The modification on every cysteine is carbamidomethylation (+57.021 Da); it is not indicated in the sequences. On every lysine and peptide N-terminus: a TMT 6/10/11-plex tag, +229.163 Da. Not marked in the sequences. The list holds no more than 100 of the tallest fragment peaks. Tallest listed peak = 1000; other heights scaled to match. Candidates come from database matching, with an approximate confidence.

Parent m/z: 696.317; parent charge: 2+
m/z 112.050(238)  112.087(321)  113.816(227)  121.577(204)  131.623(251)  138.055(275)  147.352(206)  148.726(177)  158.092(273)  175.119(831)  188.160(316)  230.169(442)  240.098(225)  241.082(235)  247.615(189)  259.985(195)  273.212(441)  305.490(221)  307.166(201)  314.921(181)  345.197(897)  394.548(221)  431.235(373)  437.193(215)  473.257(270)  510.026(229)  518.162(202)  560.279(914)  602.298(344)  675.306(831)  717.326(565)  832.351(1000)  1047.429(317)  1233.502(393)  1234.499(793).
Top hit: DQEDDEQQR [99%]
Mods: only the fixed ones | Molecular formula: C51[13C]4H87N16[15N]O25 | Explained intensity: 56% | Bonds covered: 7 of 8 | Taxon: Homo sapiens | Precursor neutral mass: 1390.619 Da | Residues the ladder does not order: none
Assigned peaks:
  112.087 Imm-R-NH3
  158.092 y1-NH3
  175.119 y1
  230.169 cleaved tag
  345.197 b1
  431.235 y3
  473.257 b2
  560.279 y4
  602.298 b3
  675.306 y5
  717.326 b4
  832.351 b5
  1047.429 y8

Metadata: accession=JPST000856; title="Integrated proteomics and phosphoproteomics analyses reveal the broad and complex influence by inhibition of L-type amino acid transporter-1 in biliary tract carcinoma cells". Taxonomy: Homo sapiens. Sample details: strain: KKU-100; material: biliary tract cancer cells; extract: whole proteome. The digest was prepared with trypsin. MS instrument: Q Exactive.